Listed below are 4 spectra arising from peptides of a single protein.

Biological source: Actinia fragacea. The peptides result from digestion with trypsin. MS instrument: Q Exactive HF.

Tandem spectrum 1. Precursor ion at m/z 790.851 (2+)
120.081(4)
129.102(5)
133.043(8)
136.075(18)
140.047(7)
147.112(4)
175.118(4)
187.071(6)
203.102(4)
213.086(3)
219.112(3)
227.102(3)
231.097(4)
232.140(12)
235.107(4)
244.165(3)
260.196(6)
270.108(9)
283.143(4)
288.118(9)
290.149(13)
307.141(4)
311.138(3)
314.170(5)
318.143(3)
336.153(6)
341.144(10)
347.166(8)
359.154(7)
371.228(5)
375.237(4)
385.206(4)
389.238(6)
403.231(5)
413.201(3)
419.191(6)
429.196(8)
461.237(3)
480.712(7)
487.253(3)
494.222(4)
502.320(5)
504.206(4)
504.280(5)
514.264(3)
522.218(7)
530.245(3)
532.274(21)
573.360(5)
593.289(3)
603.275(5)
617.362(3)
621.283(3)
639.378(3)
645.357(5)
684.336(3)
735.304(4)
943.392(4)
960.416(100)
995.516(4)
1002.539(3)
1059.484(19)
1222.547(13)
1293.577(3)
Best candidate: GETAYVPQC[Carbamidomethyl]LDDGR (firm)
Ions assigned:
Imm-C(cam) 133.043
Imm-Y 136.075
y1 175.118
b2 187.071
internal-ET-CO 203.102
internal-ET-H2O 213.086
internal-ET 231.097
y2 232.140
internal-AY 235.107
b3-H2O 270.108
b3 288.118
internal-TAY-H2O 318.143
internal-TAY 336.153
b4-H2O 341.144
y3 347.166
b4 359.154
y8++ 480.712
a5 494.222
b5-H2O 504.206
b5 522.218
y9++ 530.245
a6 593.289
b6-H2O 603.275
b6 621.283
y6 735.304
y8-NH3 943.392
y8 960.416
y9 1059.484
y10 1222.547
y11 1293.577

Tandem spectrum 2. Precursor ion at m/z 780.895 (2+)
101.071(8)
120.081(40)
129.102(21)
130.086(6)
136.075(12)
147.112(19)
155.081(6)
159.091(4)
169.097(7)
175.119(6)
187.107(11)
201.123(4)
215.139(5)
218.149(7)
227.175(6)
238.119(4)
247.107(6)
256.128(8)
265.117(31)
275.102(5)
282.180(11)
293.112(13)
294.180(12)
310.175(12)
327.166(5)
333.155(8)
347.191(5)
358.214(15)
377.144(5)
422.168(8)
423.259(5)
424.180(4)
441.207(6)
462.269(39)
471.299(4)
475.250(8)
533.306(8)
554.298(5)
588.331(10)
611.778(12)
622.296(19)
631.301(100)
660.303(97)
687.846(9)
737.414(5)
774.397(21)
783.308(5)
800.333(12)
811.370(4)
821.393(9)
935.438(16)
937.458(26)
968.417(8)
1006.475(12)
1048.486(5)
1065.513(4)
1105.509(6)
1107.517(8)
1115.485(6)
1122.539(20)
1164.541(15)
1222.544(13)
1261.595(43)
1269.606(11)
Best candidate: VSLPGTANC[Carbamidomethyl]QAPAFK (firm)
Ions assigned:
Imm-Q 101.071
Imm-F 120.081
y1-H2O 129.102
y1-NH3 130.086
y1 147.112
internal-PG 155.081
b2-H2O 169.097
b2 187.107
internal-SL 201.123
internal-PGT-H2O 238.119
internal-PGT 256.128
b3-H2O 282.180
y2 294.180
internal-PGTA 327.166
internal-PGTAN 441.207
y4 462.269
y5 533.306
y12-H2O++ 622.296
y12++ 631.301
y13++ 687.846
y7 821.393
y8 935.438
y9 1006.475
y10 1107.517
y11 1164.541
y12 1261.595

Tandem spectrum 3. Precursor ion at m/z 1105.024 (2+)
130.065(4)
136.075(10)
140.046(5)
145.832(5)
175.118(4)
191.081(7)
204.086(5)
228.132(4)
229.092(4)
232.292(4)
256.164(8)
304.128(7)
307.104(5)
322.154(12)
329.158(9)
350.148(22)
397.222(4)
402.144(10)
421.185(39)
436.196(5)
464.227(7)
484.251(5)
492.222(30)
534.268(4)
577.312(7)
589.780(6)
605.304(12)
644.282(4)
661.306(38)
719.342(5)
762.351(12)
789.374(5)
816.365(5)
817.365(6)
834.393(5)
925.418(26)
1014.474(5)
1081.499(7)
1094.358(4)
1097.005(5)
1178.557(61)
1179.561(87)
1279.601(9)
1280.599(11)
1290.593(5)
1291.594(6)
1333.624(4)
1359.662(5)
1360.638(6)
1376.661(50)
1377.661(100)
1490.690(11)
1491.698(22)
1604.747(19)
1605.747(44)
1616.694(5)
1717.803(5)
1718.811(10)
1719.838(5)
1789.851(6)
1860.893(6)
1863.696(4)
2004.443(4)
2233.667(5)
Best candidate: YWAAINNPTPGVYTPQC[Carbamidomethyl]TR (firm)
Ions assigned:
Imm-Y 136.075
y1 175.118
internal-IN 228.132
internal-NN 229.092
internal-AAI 256.164
a2 322.154
internal-WAA 329.158
b2 350.148
b3 421.185
y3 436.196
a4 464.227
b4 492.222
a5 577.312
y10++ 589.780
b5 605.304
y5-NH3 644.282
y5 661.306
b6 719.342
y6 762.351
b7-NH3 816.365
y7 925.418
b9-NH3 1014.474
y9 1081.499
y10 1178.557
y10 13C 1179.561
y11 1279.601
y11 13C 1280.599
y12 1376.661
y13 1490.690
y14 1604.747
y15 1717.803

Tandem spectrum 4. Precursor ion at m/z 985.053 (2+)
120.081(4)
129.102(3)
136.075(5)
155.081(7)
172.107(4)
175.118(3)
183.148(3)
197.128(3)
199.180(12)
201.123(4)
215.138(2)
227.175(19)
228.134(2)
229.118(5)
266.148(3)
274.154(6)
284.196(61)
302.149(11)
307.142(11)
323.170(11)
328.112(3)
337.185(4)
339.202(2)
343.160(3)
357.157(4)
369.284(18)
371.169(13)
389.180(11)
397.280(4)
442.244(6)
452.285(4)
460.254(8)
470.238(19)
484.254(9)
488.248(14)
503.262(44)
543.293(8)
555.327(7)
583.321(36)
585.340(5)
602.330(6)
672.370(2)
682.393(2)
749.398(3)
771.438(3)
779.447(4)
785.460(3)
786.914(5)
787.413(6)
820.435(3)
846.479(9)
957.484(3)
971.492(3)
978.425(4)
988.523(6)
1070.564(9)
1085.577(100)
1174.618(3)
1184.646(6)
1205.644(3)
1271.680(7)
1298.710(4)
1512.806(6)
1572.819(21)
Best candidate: ILGLPGFSVPPAAFVPVC[Carbamidomethyl]K (firm)
Ions assigned:
Imm-F 120.081
y1-H2O 129.102
internal-PG 155.081
internal-VP 197.128
a2 199.180
b2 227.175
internal-PPA 266.148
b3 284.196
internal-PGF 302.149
y2 307.142
internal-PPAA 337.185
internal-PVC[Carbamidomethyl] 357.157
a4 369.284
y3-NH3 389.180
b4 397.280
internal-PPAAF 484.254
internal-PGFSV 488.248
y4 503.262
y10++ 543.293
internal-PPAAFV 583.321
y5 602.330
y6 749.398
b8 785.460
y15++ 786.914
y15++ 13C 787.413
y7 820.435
y9-NH3 971.492
y9 988.523
y10 1085.577
y11 1184.646
y12 1271.680
y15 1572.819

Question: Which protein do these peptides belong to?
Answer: Uncharacterized protein LOC116307005 (LOC116307005, A0A6P8J4T9, Actinia tenebrosa).